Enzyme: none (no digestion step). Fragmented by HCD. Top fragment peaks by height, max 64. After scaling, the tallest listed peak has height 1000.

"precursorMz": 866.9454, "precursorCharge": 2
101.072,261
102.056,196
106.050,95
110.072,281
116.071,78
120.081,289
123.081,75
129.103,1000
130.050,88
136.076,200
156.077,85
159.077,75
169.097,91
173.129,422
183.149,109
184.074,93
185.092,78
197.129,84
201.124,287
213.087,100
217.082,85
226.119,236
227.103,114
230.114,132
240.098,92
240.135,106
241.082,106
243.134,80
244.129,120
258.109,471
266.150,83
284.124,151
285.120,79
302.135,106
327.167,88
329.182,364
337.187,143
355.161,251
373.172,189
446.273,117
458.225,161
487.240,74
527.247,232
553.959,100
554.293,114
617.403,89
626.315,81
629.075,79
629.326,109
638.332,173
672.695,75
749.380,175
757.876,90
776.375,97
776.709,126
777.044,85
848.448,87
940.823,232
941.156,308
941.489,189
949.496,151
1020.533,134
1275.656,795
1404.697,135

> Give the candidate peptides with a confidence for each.
SIQEPSAATVTSDARSL
Assignment confidence: 0.99

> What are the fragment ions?
y4 446.27 | y7 749.38 | y8 848.45 | y9 949.50 | y10 1020.53 | y13 1275.66 | y13^2+ 638.33 | y14 1404.70 | b2 201.12 | b3 329.18 | b4 458.23 | b15^2+ 757.88 | y13-H2O^2+ 629.33 | a2 173.13 | int. AAT-H2O 226.12 | int. SAA 230.11 | int. AAT 244.13 | int. PSAA 327.17 | int. QEP 355.16 | imm. Q 101.07 | imm. E 102.06

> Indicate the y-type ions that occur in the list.
y4, y7, y8, y9, y10, y13 and y14.

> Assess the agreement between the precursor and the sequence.
Theoretical m/z = 866.9392, thus error = +7.1 ppm.

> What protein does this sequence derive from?
Uncharacterized protein C1orf198 homolog (Q8C3W1), residues 140 to 156.

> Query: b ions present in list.
b2, b3, b4 and b15.